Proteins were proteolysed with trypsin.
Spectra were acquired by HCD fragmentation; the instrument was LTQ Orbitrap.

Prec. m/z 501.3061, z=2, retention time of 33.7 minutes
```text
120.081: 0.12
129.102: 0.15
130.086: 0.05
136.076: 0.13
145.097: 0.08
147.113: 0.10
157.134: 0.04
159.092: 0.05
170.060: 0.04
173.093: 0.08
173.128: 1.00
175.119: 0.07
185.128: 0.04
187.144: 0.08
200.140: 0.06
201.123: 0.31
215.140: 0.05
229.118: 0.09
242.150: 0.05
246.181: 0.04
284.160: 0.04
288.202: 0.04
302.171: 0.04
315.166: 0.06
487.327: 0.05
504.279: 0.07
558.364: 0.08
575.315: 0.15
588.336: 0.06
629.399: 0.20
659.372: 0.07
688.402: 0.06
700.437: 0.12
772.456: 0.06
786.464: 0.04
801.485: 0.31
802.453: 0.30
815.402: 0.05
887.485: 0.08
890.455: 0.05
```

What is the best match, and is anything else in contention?
SITAAAGALVK
Confidence: 99%
Not ruled out: nothing close

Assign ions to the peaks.
- y1, 147.11
- y2, 246.18
- y5, 487.33
- y6, 558.36
- y7, 629.40
- y8, 700.44
- y9, 801.49
- b2, 201.12
- b3, 302.17
- y1-H2O, 129.10
- y1-NH3, 130.09
- b3-H2O, 284.16
- a2, 173.13
- int(TA-CO), 145.10
- int(AL-CO), 157.13
- int(TA), 173.09
- int(AL), 185.13
- int(IT-CO), 187.14
- int(IT), 215.14
- int(GAL), 242.15
- int(TAAA), 315.17

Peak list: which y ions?
y1, y2, y5, y6, y7, y8 and y9.

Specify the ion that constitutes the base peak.
Peak at m/z 173.128, assigned a2: the first 2 residues (SI), charge 1+, minus CO.